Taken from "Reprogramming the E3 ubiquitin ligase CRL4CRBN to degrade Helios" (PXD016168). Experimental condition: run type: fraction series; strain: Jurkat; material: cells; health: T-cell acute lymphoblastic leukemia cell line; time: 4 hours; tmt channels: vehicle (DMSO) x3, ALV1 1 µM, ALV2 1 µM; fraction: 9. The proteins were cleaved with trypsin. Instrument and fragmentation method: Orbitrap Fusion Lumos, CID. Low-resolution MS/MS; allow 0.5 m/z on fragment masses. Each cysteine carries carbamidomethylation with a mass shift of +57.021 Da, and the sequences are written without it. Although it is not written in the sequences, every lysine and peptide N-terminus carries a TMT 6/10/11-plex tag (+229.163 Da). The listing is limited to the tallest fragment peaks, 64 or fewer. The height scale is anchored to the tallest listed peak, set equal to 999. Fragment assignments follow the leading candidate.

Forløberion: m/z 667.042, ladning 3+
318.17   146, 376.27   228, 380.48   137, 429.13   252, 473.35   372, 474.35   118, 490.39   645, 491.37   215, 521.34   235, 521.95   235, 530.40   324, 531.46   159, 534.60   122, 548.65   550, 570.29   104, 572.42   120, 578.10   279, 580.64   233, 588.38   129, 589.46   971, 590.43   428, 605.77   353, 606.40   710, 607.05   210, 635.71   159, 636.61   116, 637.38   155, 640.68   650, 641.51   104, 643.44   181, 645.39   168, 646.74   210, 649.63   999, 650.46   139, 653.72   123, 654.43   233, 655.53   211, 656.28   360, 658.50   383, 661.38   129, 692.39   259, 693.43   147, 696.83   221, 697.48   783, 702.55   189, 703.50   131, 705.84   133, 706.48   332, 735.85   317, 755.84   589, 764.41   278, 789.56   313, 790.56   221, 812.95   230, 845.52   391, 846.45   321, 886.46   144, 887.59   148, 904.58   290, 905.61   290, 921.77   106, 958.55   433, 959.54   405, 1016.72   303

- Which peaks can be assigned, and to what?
  y1 (376.27), y2 (490.39), y3 (589.46), y4 (702.55), y5 (789.56), y6 (904.58), y7²⁺ (521.34), y8²⁺ (578.10), y10²⁺ (706.48), b3 (588.38), b5 (845.52), b6 (958.55), b7²⁺ (548.65), b8²⁺ (605.77), b9²⁺ (649.63), b10²⁺ (705.84), b11²⁺ (755.84), y3-NH3 (572.42), y6-NH3 (887.59), parent-H2O³⁺ (661.38), y2 iso1 (491.37), y3 iso1 (590.43)

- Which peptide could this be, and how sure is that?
  NLMQEIHDSIVNK - almost certain, 99%

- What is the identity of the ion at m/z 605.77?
  m/z 605.77 is identified as b8²⁺, representing the first 8 residues (NLMQEIHD), charge 2+.